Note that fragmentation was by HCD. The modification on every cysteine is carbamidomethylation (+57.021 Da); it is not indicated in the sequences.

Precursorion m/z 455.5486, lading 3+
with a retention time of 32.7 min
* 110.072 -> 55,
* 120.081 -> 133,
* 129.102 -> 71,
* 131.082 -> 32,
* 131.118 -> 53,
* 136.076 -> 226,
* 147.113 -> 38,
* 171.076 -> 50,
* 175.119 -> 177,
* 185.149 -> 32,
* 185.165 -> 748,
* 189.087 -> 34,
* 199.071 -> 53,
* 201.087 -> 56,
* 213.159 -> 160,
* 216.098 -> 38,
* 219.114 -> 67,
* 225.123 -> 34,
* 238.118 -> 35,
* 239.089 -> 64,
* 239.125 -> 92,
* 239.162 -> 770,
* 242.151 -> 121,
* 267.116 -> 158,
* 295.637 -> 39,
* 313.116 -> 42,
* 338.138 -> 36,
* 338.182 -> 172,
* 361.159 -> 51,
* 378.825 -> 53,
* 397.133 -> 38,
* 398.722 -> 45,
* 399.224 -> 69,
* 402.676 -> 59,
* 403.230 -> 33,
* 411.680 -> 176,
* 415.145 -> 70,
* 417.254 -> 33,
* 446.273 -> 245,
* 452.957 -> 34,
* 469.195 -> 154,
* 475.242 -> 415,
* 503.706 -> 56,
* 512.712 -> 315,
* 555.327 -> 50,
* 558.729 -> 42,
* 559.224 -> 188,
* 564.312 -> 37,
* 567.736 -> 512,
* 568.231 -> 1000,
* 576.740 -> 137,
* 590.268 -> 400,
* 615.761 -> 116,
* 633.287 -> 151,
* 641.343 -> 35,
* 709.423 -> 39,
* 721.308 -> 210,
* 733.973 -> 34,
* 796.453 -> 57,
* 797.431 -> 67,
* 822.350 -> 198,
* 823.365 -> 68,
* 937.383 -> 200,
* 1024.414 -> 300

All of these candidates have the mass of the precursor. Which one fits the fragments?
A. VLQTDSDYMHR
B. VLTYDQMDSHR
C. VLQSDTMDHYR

It is C, VLQSDTMDHYR.

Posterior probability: 0.99
Peak assignments: y(1) = 175.119; y(2) = 338.182; y(3) = 475.242; y(4) = 590.268; y(4)++ = 295.637; y(5) = 721.308; y(5)++ = 361.159; y(6) = 822.350; y(6)++ = 411.680; y(7) = 937.383; y(7)++ = 469.195; y(8) = 1024.414; y(8)++ = 512.712; y(9)++ = 576.740; y(10)++ = 633.287; b(2) = 213.159; y(6)-H2O++ = 402.676; y(8)-H2O++ = 503.706; y(9)-H2O++ = 567.736; y(9)-NH3++ = 568.231; a(2) = 185.165; internal QS = 216.098; internal LQ = 242.151; immonium H = 110.072; immonium Y = 136.076